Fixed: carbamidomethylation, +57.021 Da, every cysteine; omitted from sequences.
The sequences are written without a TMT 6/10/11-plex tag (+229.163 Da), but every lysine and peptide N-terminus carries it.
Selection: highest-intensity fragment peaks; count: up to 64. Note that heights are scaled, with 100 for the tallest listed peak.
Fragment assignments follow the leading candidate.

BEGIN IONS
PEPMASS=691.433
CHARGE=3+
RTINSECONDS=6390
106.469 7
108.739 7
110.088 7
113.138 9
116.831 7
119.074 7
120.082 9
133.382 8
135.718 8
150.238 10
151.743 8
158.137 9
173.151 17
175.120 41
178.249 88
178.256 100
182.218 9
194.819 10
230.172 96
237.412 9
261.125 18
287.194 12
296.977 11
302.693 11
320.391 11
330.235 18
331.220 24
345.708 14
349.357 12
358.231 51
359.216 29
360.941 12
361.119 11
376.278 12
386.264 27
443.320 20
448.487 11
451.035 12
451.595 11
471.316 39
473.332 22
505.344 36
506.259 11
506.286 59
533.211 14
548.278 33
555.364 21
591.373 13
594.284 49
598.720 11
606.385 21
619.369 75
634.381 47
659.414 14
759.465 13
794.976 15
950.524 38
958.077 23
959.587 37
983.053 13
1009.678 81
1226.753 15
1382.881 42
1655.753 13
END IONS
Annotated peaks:
ion	m/z
whole tag	230.172
y7+	1009.678
b3+	619.369
b2+	506.286
y10+	1382.881
y1+	175.120
b6+	950.524
y7++	505.344
b1+	359.216
a1+	331.220
y5+	555.364
a3+	591.373
b9++	759.465
imm. F	120.082
Call: EFLAPYLPKPVAIR, 0.99
Modifications: only the fixed ones
Elemental formula: C95[13C]8H164N20[15N]2O22
Bond coverage: 8 of 13
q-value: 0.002
Source protein: Probable glycine dehydrogenase (decarboxylating) subunit 2 (gcvPB, B8FT30)
Species: Desulfitobacterium hafniense

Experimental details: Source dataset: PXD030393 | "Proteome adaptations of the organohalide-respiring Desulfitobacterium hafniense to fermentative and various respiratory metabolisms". This sample is of Desulfitobacterium hafniense DCB-2 origin. Sample conditions: strain: DCB-2; material: cells; extract: OFF-Gel peptide fraction; fraction: 12. Protein digestion was performed with trypsin. The mass spectrometer used was Orbitrap Fusion Lumos, with HCD as the fragmentation method.